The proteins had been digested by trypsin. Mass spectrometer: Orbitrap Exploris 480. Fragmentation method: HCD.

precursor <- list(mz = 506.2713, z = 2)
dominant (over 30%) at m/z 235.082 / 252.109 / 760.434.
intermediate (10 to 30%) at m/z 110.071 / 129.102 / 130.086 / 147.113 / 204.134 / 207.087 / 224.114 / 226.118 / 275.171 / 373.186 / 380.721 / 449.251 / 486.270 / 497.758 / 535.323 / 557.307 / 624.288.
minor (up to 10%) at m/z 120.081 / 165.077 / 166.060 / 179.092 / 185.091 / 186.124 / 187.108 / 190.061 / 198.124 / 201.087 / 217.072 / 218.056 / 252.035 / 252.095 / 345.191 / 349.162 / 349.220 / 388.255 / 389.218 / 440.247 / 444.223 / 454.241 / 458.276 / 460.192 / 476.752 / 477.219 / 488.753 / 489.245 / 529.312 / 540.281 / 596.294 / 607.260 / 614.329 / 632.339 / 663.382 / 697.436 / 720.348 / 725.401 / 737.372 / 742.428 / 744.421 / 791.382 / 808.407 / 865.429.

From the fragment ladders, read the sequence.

Precursor m/z 506.2713 at 2+ works out to 1010.528 Da neutral mass.

We read the y series from the C-terminus, starting from water plus a proton (19.018):
y1 147.113: +128.095 = K
y2 204.134: +57.021 = G
y3 275.171: +71.037 = A
y4 388.255: +113.084 = L/I
y5 535.323: +147.068 = F
y6 663.382: +128.059 = Q
y7 760.434: +97.052 = P
Last y -> MH+ (whole peptide): 251.10 = possibly H + N (order not shown)

b ladder from the N-terminus, baseline proton = 1.007:
b2 252.109: +251.102 = possibly H + N (order not shown)
b3 349.162: +97.053 = P
b4 477.219: +128.057 = Q
b5 624.288: +147.069 = F
b6 737.372: +113.084 = L/I
b7 808.407: +71.035 = A
b8 865.429: +57.022 = G
Taking water and the last b ion from MH+ leaves 128.10 = K

Combined: [gap 251.102]PQFLAGK. These steps give only the mass of each gap. Mass does not tell L from I, so L stands for either.

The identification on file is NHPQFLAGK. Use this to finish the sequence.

251.102: NH, 251.102 by calculation
Whole peptide: calculated 1010.530 Da, measured 1010.528.

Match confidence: 99%
Peak assignments: y1 +K (147.113); y2 +G (204.134); y3 +A (275.171); y4 +L (388.255); y5 +F (535.323); y6 +Q (663.382); y7 +P (760.434); y7(2+) (380.721); y8(2+) +H (449.251); b2 +NH (252.109); b3 +P (349.162); b4 +Q (477.219); b5 +F (624.288); b6 +L (737.372); b7 +A (808.407); b8 +G (865.429); y1-H2O (129.102); y1-NH3 (130.086); y2-H2O (186.124); y2-NH3 (187.108); b2-NH3 (235.082); b4-NH3 (460.192); b5-NH3 (607.260); b6-NH3 (720.348); b7-NH3 (791.382); a2 (224.114); a5 (596.294); precursor-NH3(2+) (497.758); internal-PQ-CO (198.124); internal-PQ (226.118); internal-PQF (373.186); internal-QFL (389.218); internal-PQFL (486.270); internal-PQFLA (557.307); internal-PQFLAG (614.329); immonium H (110.071); immonium F (120.081)